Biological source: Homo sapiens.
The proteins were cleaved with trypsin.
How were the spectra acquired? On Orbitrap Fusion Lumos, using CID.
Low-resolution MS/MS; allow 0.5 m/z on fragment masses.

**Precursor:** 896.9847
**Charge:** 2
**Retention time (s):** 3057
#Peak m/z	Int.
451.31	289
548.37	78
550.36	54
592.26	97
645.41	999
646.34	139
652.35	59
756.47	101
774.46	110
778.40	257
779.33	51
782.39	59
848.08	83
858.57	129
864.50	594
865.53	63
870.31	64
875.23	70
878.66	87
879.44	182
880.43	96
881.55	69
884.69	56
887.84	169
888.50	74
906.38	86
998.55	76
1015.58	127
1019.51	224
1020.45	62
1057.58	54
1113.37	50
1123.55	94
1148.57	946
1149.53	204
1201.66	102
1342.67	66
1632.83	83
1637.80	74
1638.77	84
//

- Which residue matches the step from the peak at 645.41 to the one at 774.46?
  The separation is 129.05, consistent with glutamate (E) at residue mass 129.04.

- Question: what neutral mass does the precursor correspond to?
  1791.955 Da, obtained as 2 × (m/z − 1.00728).

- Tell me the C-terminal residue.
  Lysine, written K.

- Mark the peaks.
  y1 = 451.31 | y2 = 548.37 | b3 = 592.26 | y3 = 645.41 | y3 isotope = 646.34 | y4-18 = 756.47 | y4 = 774.46 | b5 = 778.40 | b5 isotope = 779.33 | p-18^2+ = 887.84 | b6 = 906.38 | y6-17 = 998.55 | y6 = 1015.58 | b7 = 1019.51 | b7 isotope = 1020.45 | b8 = 1148.57 | b8 isotope = 1149.53 | y8 = 1201.66 | b10 = 1342.67

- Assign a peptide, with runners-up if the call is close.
  [+304.2071]-GDDADQIEPPK[+304.2071] (prob. 0.99)

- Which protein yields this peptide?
  Protein-associating with the carboxyl-terminal domain of ezrin (SCYL3, Q8IZE3), residues 629 to 639.

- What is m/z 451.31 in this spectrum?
  Identity of m/z 451.31: y1 - the last residue (K), charge 1+.